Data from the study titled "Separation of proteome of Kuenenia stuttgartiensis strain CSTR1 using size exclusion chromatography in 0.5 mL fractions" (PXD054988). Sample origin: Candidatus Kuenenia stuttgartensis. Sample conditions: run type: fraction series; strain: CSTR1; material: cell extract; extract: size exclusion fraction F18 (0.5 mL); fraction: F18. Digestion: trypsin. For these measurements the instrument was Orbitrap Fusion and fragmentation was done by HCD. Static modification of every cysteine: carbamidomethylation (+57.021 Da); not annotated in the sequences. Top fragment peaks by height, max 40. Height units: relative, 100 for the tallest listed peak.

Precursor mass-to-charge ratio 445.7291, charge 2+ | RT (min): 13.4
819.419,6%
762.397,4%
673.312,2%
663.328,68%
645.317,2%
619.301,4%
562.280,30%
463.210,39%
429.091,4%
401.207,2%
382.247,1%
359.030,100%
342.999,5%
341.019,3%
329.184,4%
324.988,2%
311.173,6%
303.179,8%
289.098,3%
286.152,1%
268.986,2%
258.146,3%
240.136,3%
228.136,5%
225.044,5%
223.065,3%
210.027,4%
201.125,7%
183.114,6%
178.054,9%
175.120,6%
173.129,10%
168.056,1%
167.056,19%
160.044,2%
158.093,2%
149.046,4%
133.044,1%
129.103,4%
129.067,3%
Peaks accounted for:
b_2: 129.067
Imm-C(cam): 133.044
y_1-NH3: 158.093
int. VT-CO: 173.129
y_1: 175.120
int. VT-H2O: 183.114
int. VT: 201.125
b_3: 228.136
int. GVT-H2O: 240.136
int. GVT: 258.146
y_3-NH3: 286.152
int. CGA: 289.098
y_3: 303.179
b_4-H2O: 311.173
b_4: 329.184
y_8-H2O++: 401.207
y_4: 463.210
y_5: 562.280
y_6-H2O: 645.317
y_6: 663.328
y_7: 762.397
y_8: 819.419
Sequence: AGVTVCGAR
Conf.: 99%
Mods: only the fixed ones; Elemental formula: C35H63N13O12S; Calculated monoisotopic mass: 889.4440 Da; Cleavages seen: 7 of 8; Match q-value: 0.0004; From protein: Exported protein (KsCSTR_01660, Q1PUX8); Precursor neutral mass: 889.444 Da